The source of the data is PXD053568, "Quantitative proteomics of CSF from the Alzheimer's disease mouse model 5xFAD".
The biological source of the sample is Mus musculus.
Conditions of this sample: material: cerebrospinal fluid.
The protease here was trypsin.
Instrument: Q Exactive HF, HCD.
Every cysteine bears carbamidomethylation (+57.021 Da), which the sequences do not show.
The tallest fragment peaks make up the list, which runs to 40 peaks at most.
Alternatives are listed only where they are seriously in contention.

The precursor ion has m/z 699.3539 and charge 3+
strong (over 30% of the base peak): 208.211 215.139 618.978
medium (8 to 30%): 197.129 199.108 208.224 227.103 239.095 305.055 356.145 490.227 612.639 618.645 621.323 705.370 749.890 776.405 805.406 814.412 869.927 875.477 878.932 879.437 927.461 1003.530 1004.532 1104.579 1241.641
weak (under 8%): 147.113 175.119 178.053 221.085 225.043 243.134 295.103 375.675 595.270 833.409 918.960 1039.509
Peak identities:
* 175.119 = y1
* 199.108 = int PE-CO
* 215.139 = a2
* 227.103 = int PE
* 243.134 = b2
* 356.145 = int PEE
* 618.645 = y17^3
* 618.978 = y17^3+i
* 621.323 = y11^2
* 705.370 = y6
* 749.890 = y14^2
* 776.405 = y7
* 805.406 = y15-H2O^2
* 814.412 = y15^2
* 869.927 = y16-H2O^2
* 875.477 = y8
* 878.932 = y16^2
* 879.437 = y16^2+i
* 927.461 = y17^2
* 1003.530 = y9
* 1004.532 = y9+i
* 1104.579 = y10
* 1241.641 = y11
Candidate: ELPEEGTVHTQVAGTWVSR (high)
Modifications: none
Calculated monoisotopic mass: 2095.0334 Da
Share of listed intensity explained: 63%
Backbone bonds with an ion: 11 of 18
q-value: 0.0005
Source protein: Protein HEG homolog 1 (Heg1, E9Q7X6)
Location: 215-233
Precursor neutral mass: 2095.040 Da